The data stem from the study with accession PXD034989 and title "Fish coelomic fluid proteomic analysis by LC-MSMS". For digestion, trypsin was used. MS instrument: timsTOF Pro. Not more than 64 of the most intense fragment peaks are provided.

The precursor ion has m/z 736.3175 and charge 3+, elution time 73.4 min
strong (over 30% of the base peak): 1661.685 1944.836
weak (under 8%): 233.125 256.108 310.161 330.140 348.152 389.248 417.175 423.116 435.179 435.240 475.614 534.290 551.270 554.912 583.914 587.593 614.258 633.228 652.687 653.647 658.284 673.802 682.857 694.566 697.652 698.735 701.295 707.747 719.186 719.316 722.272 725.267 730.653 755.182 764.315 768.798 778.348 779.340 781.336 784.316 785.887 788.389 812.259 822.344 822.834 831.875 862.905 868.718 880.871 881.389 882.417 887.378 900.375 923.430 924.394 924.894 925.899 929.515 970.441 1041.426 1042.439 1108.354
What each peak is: y3 (435.240), y6 (779.340), y8 (1041.426), y9^2 (614.258), y11^2 (701.295), y13 (1661.685), y14^2 (880.871), y15^2 (924.394), y16 (1944.836), y13-H2O^2 (822.344), y13-NH3^2 (822.834), int(PYS) (348.152), y15^2 M+1 (924.894)
ID: DFPSVPYSSWDFNDDKC[+57.0215]K (99%)
Molecular formula: C99H135N23O33S; Theoretical neutral mass: 2205.9313 Da; Mass error: -0.3 ppm; Explained intensity: 53%; Bonds covered: 9 of 17; Order taken from the database: D1-F2, P6-Y7, D11-F12, N13-D15, K16-K18